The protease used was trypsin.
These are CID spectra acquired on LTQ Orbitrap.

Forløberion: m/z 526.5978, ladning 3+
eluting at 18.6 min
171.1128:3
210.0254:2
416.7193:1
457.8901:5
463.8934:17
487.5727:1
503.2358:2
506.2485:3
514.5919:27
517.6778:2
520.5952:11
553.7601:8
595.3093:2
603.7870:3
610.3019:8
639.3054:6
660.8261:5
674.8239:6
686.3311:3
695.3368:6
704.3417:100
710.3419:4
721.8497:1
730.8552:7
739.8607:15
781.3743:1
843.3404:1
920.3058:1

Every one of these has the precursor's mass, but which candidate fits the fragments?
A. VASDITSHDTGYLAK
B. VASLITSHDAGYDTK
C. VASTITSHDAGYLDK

C, VASTITSHDAGYLDK. The counts of b and y ions that match are 4 for A, 4 for B and 9 for C.

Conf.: confident, 99%
Fragment ions:
ion	m/z
b2	171.1128
y9^2+	503.2358
parent-H2O^3+	520.5952
y10^2+	553.7601
y5	595.3093
y11^2+	610.3019
y12^2+	660.8261
y13-H2O^2+	695.3368
y13^2+	704.3417
y14-H2O^2+	730.8552
y14^2+	739.8607
y7	781.3743